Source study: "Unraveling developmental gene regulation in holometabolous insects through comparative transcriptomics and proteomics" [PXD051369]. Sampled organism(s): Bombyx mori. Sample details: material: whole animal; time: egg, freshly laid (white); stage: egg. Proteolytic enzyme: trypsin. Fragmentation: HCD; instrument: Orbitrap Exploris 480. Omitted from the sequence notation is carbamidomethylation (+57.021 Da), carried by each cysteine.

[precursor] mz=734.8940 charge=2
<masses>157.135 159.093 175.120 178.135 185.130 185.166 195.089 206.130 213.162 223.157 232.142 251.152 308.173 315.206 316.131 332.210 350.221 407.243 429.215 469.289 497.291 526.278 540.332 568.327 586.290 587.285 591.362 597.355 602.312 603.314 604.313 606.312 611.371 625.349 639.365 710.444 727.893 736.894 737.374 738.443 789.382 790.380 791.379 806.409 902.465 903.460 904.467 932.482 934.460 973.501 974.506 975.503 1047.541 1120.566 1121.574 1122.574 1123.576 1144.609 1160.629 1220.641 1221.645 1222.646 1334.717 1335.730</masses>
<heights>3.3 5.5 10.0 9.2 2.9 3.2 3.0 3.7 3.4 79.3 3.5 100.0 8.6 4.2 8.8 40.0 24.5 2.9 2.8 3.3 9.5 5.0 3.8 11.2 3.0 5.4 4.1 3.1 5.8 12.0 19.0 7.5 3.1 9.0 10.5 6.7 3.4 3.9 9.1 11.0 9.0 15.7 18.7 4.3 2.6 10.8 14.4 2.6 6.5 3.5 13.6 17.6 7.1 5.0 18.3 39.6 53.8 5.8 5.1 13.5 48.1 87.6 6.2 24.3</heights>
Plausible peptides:
1. HLVFAIGEPCIGR | 0.98
Mods: only the fixed ones; Precursor mass error: +5.3 ppm; Intensity explained: 32%; Bond coverage: 7 of 12; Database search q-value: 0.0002; Order not shown by the fragments: H1-L2, I6-E8, P9-I11
Peak identities:
* 251.152 = b2
* 223.157 = a2
* 332.210 = b3-H2O
* 350.221 = b3
* 568.327 = b5
* 175.120 = y1
* 497.291 = b4
* 602.312 = y5
* 540.332 = a5
* 232.142 = y2